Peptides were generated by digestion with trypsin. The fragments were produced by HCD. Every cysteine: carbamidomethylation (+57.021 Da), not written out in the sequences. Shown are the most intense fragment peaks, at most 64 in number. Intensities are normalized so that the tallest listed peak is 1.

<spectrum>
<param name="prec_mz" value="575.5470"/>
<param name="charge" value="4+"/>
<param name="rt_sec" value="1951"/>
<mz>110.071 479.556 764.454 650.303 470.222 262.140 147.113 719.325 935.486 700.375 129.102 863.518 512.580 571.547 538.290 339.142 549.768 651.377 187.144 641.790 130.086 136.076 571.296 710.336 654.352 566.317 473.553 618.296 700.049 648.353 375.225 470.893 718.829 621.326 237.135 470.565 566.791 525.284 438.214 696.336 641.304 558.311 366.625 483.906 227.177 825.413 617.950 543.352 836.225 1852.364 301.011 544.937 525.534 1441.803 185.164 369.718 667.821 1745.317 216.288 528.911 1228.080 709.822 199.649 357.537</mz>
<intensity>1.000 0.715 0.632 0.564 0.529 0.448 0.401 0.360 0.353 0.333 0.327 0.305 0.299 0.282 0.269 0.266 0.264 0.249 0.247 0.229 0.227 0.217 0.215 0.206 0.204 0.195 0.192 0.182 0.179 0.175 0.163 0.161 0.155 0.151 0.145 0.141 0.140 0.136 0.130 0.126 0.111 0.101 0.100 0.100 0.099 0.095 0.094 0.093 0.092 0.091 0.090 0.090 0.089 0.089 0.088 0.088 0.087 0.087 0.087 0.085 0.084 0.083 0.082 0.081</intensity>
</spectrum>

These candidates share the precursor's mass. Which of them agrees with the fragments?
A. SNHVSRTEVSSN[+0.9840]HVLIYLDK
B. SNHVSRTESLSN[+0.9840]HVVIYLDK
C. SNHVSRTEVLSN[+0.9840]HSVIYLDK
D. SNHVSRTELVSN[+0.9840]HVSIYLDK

A, that is, SNHVSRTEVSSN[+0.9840]HVLIYLDK.

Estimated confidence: confident, 98%
Assigned peaks:
m/z 110.071: Imm-H
m/z 129.102: y1-H2O
m/z 130.086: y1-NH3
m/z 136.076: Imm-Y
m/z 147.113: y1
m/z 227.177: internal LI
m/z 237.135: internal HV
m/z 262.140: y2
m/z 339.142: b3
m/z 375.225: y3
m/z 438.214: b4
m/z 479.556: b13+++
m/z 512.580: b14+++
m/z 525.284: y18++++
m/z 525.534: y18++++ iso1
m/z 538.290: y4
m/z 558.311: y9++
m/z 571.296: precursor-NH3++++
m/z 571.547: precursor-NH3++++ iso1
m/z 621.326: y16+++
m/z 641.304: b12-H2O++
m/z 641.790: b12-NH3++
m/z 650.303: b12++
m/z 651.377: y5
m/z 654.352: y17+++
m/z 709.822: b13-H2O++
m/z 718.829: b13++
m/z 764.454: y6
m/z 863.518: y7